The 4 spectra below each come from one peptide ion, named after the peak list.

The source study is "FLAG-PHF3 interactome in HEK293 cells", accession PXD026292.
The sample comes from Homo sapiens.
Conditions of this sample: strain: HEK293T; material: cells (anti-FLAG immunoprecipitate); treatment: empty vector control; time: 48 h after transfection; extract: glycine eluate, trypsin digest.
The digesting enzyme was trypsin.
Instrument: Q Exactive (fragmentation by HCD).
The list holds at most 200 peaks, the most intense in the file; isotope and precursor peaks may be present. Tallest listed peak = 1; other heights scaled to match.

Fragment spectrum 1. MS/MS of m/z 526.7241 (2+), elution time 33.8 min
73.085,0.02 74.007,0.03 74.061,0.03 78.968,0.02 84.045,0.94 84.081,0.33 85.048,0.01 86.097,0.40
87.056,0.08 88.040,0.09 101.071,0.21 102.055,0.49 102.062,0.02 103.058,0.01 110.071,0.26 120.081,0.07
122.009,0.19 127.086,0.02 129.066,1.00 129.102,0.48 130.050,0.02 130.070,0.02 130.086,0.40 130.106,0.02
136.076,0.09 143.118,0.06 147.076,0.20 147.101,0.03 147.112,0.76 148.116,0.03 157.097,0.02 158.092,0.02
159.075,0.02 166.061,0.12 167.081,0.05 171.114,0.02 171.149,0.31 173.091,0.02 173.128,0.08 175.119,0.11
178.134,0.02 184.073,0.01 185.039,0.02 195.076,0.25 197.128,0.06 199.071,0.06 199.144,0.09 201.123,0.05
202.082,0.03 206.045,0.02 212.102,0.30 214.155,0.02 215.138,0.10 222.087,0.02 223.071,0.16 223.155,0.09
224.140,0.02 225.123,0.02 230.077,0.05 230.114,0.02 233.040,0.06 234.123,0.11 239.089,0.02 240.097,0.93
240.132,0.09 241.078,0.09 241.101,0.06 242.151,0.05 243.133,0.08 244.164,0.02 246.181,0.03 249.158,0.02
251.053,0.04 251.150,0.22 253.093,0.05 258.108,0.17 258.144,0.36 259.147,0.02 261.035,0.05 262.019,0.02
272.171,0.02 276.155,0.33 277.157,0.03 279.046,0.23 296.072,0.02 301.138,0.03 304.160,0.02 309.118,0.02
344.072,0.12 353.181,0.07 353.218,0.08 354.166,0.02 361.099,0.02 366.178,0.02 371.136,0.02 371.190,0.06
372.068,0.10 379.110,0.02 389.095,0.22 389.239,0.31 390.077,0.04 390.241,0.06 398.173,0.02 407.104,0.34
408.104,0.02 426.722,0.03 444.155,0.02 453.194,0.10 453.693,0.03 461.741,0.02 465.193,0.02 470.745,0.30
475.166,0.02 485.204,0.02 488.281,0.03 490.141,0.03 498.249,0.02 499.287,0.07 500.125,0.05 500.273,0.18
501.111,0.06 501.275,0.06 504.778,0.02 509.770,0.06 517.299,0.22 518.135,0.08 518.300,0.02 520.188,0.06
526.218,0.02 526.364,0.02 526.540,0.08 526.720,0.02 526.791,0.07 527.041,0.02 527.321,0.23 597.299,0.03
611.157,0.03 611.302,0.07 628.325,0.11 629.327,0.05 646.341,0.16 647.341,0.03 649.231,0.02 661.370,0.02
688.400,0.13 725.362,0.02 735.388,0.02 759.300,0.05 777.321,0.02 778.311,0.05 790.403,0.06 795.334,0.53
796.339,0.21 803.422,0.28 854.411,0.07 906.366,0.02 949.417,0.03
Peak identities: 147.112 y1 | 276.155 y2 | 389.239 y3 | 517.299 y4 | 646.341 y5 | 795.334 y6 | 398.173 y6(2+) | 258.108 b2 | 407.104 b3 | 129.102 y1-H2O | 130.086 y1-NH3 | 258.144 y2-H2O | 499.287 y4-H2O | 500.273 y4-NH3 | 628.325 y5-H2O | 777.321 y6-H2O | 778.311 y6-NH3 | 906.366 y7-NH3 | 453.194 y7-H2O(2+) | 240.097 b2-H2O | 241.078 b2-NH3 | 389.095 b3-H2O | 390.077 b3-NH3 | 518.135 b4-H2O | 102.055 a1 | 230.114 a2 | 379.110 a3 | 526.720 parent(2+) | 214.155 QL-CO internal | 215.138 LE-CO internal | 225.123 LE-H2O internal | 242.151 QL internal | 243.133 LE internal | 251.053 C[Methylthio]E-CO internal | 261.035 C[Methylthio]E-H2O internal | 279.046 C[Methylthio]E internal | 353.181 EQL-H2O internal | 371.190 EQL internal | 520.188 C[Methylthio]EQL internal | 84.045 immonium E-H2O | 84.081 immonium K-NH3 | 86.097 immonium L/I | 101.071 immonium Q | 85.048 immonium E-H2O iso1 | 103.058 a1 iso1 | 148.116 y1 iso1 | 241.101 b2-H2O iso1 | 259.147 y2-H2O iso1 | 277.157 y2 iso1 | 390.241 y3 iso1 | 408.104 b3 iso1 | 453.693 y7-H2O(2+) iso1 | 501.275 y4-NH3 iso1 | 518.300 y4 iso1 | 629.327 y5-H2O iso1 | 647.341 y5 iso1 | 796.339 y6 iso1
Matches: {"EQC[Methylthio]EQLEK": "99%"}
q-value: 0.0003
Precursor neutral mass: 1051.434 Da

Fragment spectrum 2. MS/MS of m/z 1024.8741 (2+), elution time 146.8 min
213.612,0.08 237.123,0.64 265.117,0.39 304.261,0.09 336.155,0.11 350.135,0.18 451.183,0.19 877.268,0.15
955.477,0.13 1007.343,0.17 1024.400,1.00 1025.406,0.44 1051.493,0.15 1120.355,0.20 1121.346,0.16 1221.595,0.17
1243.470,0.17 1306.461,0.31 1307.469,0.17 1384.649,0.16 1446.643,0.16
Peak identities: 877.268 y7 | 1120.355 y9 | 1306.461 y11 | 265.117 b2 | 336.155 b3 | 451.183 b4 | 237.123 a2 | 350.135 YAD internal | 1307.469 y11 iso1
Matches: {"TYADYESVNEC[Methylthio]M[Oxidation]EGVC[Methylthio]K": "90%"}
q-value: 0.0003
Protein match: Enhancer of rudimentary homolog (ERH, P84090)
Precursor neutral mass: 2047.734 Da

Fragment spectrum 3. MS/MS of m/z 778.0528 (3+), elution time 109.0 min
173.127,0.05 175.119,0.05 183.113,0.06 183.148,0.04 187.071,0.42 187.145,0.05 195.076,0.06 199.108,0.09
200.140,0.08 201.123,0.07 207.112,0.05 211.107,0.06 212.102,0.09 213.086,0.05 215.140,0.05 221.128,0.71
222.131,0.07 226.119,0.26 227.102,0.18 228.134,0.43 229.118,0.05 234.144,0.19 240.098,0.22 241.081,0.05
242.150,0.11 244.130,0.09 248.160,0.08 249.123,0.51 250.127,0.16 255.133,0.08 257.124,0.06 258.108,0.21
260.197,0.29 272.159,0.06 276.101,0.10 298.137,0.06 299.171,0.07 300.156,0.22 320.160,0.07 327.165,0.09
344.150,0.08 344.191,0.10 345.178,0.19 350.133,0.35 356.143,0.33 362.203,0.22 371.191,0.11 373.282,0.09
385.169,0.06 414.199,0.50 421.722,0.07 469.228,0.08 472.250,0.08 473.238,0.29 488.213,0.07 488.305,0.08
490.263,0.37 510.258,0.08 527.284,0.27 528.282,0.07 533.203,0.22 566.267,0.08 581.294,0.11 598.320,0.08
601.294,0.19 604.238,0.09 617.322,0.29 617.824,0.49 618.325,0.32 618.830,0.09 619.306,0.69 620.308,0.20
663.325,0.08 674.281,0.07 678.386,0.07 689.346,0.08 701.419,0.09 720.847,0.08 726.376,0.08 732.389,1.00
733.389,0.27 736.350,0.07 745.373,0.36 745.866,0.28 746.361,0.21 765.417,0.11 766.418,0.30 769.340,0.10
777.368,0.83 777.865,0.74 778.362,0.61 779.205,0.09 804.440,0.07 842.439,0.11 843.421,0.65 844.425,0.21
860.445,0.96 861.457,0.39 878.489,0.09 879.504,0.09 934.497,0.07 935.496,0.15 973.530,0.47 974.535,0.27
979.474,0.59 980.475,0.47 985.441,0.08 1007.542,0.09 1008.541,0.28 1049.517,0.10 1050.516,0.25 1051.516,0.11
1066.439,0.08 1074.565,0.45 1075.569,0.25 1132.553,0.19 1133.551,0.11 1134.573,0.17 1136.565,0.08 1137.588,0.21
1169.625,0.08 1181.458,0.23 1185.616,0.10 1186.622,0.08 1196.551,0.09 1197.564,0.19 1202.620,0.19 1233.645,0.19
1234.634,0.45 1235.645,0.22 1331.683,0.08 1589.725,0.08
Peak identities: 234.144 y2 | 362.203 y3 | 490.263 y4 | 619.306 y5 | 732.389 y6 | 860.445 y7 | 973.530 y8 | 1074.565 y9 | 1331.683 y11 | 187.071 b2 | 300.156 b3 | 414.199 b4 | 527.284 b5 | 598.320 b6 | 726.376 b7 | 344.191 y3-H2O | 345.178 y3-NH3 | 472.250 y4-H2O | 473.238 y4-NH3 | 601.294 y5-H2O | 842.439 y7-H2O | 843.421 y7-NH3 | 421.722 y7-H2O(2+) | 1185.616 y10-NH3 | 510.258 b5-NH3 | 581.294 b6-NH3 | 272.159 a3 | 187.145 TL-CO internal | 200.140 LN-CO internal | 215.140 TL internal | 228.134 LN internal | 240.098 QE-H2O internal | 242.150 LQ internal | 257.124 QQ internal | 258.108 QE internal | 276.101 QM[Oxidation] internal | 299.171 ALN internal | 371.191 QLE internal | 533.203 QM[Oxidation]QE internal | 620.308 y5 iso1 | 733.389 y6 iso1 | 844.425 y7-NH3 iso1 | 974.535 y8 iso1 | 1075.569 y9 iso1 | 1186.622 y10-NH3 iso1
Matches: {"DALNLAQM[Oxidation]QEQTLQLEQQSK": "99%"}
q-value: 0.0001
Precursor neutral mass: 2331.137 Da

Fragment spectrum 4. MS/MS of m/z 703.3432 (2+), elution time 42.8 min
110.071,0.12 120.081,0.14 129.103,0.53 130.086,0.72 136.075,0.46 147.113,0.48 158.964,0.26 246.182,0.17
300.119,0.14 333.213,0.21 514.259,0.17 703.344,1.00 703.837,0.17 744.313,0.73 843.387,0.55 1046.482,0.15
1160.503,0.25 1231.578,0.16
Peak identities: 147.113 y1 | 246.182 y2 | 333.213 y3 | 514.259 b4 | 744.313 b6 | 843.387 b7 | 1160.503 b10 | 129.103 y1-H2O | 130.086 y1-NH3 | 1231.578 y11-H2O | 703.344 parent(2+)
Matches: {"RELDDDVTESVK": "99%"}
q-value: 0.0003
Protein match: Sodium-dependent neutral amino acid transporter B(0)AT2 (SLC6A15, Q9H2J7)
Precursor neutral mass: 1404.672 Da